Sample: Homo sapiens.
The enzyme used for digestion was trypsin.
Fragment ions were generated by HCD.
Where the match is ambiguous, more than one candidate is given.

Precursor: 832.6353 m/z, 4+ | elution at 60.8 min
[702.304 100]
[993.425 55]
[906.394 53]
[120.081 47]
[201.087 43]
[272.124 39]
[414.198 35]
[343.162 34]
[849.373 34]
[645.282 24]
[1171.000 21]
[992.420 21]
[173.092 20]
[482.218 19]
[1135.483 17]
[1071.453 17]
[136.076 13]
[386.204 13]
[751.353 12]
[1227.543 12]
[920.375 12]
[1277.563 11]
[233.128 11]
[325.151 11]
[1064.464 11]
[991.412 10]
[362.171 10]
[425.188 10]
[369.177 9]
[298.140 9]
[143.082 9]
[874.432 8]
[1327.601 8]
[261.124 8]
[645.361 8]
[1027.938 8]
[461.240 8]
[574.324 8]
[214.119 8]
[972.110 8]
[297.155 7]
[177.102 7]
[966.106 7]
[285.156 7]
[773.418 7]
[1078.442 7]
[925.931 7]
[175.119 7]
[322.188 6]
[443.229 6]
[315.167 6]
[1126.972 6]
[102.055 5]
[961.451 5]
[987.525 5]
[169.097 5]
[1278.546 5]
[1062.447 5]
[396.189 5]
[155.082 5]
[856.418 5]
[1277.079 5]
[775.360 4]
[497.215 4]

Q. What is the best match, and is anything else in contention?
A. AEAAAPYTVLAQSAPREDGYSDASGFGYC[+57.0215]FR 0.99

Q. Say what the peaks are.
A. 102.055 is imm E | 120.081 is imm F | 136.076 is imm Y | 143.082 is int. AA | 169.097 is int. AP | 173.092 is a2 | 175.119 is y1 | 201.087 is b2 | 214.119 is int. AAA | 233.128 is int. PY-CO | 261.124 is int. PY | 272.124 is b3 | 315.167 is a4 | 322.188 is y2 | 325.151 is b4-H2O | 343.162 is b4 | 362.171 is int. PYT | 386.204 is a5 | 396.189 is b5-H2O | 414.198 is b5 | 425.188 is y6^2 | 461.240 is int. PYTV | 482.218 is y3 | 497.215 is y8^2 | 574.324 is int. PYTVL | 645.282 is y4 | 645.361 is int. PYTVLA | 702.304 is y5 | 775.360 is b8 | 849.373 is y6 | 856.418 is b9-H2O | 874.432 is b9 | 906.394 is y7 | 972.110 is y26^3 | 987.525 is b10 | 992.420 is y17^2 | 993.425 is y8 | 1027.938 is y18^2 | 1062.447 is y19-H2O^2 | 1064.464 is y9 | 1071.453 is y19^2 | 1126.972 is y20-NH3^2 | 1135.483 is y20^2 | 1171.000 is y21^2 | 1227.543 is y22^2 | 1277.079 is y23^2 | 1327.601 is y24^2

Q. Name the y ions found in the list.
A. y1, y2, y3, y4, y5, y6, y7, y8, y9, y17, y18, y19, y20, y21, y22, y23, y24 and y26.